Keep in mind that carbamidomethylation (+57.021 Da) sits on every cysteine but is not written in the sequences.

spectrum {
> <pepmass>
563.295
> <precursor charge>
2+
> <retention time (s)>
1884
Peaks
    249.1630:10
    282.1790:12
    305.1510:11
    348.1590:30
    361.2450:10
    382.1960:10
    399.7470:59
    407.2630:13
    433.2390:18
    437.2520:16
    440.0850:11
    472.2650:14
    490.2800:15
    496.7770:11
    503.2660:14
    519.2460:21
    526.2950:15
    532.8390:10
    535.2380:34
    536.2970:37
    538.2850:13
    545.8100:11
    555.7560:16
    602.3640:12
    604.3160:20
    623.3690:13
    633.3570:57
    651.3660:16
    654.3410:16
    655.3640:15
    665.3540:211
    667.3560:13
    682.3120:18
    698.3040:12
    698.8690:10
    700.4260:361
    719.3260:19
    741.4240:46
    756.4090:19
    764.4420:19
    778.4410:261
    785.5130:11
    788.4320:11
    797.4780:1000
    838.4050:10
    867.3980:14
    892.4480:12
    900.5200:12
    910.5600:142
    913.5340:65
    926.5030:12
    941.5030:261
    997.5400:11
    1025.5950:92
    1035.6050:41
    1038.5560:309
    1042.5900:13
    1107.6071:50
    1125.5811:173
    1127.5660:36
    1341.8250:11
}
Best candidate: SPYIEEFLK [very high, 99%]
PTMs: none; Chemical formula: C54H80N10O16; Calculated mass: 1124.5754 Da; Matched intensity: 34%; Cleavages seen: 5 of 8; Precursor neutral mass: 1124.575 Da
Annotated peaks:
| m/z | ion |
|---|---|
| 407.2630 | y(3) |
| 665.3540 | y(5) |
| 778.4410 | y(6) |
| 941.5030 | y(7) |
| 1038.5560 | y(8) |
| 348.1590 | b(3) |
| 719.3260 | b(6) |
| 1125.5811 | precursor |
| 519.2460 | internal IEEF |

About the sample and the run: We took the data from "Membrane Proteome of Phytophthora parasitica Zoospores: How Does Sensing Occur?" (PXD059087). The sample was sourced from Phytophthora nicotianae. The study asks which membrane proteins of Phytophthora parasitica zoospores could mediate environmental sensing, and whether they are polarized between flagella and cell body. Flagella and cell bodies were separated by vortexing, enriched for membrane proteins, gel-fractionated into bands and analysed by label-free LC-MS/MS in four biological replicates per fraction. Experimental condition: material: zoospore flagella membrane fraction; time: zoospore stage; medium: V8 liquid medium, then 2% water agar for 7 days, zoospores released in water; extract: membrane-enriched (Mem-PER), SDS-PAGE gel band in-gel tryptic digest. The peptides result from digestion with trypsin. Analysis was carried out on timsTOF Pro.